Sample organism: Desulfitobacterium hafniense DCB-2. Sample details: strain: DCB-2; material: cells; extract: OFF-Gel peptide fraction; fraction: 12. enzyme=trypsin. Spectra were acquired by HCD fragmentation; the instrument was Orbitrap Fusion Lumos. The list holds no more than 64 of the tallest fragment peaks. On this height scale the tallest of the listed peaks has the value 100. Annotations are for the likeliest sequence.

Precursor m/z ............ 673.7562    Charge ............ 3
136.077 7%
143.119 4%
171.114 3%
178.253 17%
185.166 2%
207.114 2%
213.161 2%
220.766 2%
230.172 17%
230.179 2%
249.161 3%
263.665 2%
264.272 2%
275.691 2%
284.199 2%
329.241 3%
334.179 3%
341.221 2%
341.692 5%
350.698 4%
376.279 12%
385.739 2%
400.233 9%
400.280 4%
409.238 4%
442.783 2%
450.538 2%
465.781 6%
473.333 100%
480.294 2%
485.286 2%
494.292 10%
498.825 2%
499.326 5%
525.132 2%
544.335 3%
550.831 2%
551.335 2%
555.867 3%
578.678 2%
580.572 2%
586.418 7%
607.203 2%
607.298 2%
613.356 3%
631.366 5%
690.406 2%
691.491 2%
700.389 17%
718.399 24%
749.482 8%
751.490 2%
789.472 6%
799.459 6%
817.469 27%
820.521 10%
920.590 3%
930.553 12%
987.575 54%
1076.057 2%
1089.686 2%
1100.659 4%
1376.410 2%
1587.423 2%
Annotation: 376.279 y1+ +K[+229.1629] | 473.333 y2+ +P | 586.418 y3+ +I | 749.482 y4+ +Y | 820.521 y5+ +A | 1089.686 y8+ +GIV | 329.241 b1+ +[+229.1629]-V | 400.280 b2+ +A | 544.335 b4+ +SG | 631.366 b5+ +S | 718.399 b6+ +S | 817.469 b7+ +V | 930.553 b8+ +L | 987.575 b9+ +G | 1100.659 b10+ +I | 613.356 b5-H2O+ | 700.389 b6-H2O+ | 799.459 b7-H2O+ | 690.406 a6+ | 789.472 a7+ | 143.119 internal-LG-CO | 171.114 internal-LG | 185.166 internal-VL-CO | 213.161 internal-VL | 284.199 internal-LGI | 334.179 internal-VAY | 341.221 internal-GIVA | 136.077 imm Y | 230.172 cleaved tag
Proposed peptide: [+229.1629]-VASGSSVLGIVAYIPK[+229.1629] (prob. 99%)
Modified residues: a TMT 6/10/11-plex tag on the N-terminus and a TMT 6/10/11-plex tag on K16; Elemental formula: C88[13C]8H161N19[15N]2O25; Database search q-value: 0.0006; Protein match: Transcriptional regulator, LysR family (Dhaf_2038, B8FRG0); Position in protein: 134-149; Organism: Desulfitobacterium hafniense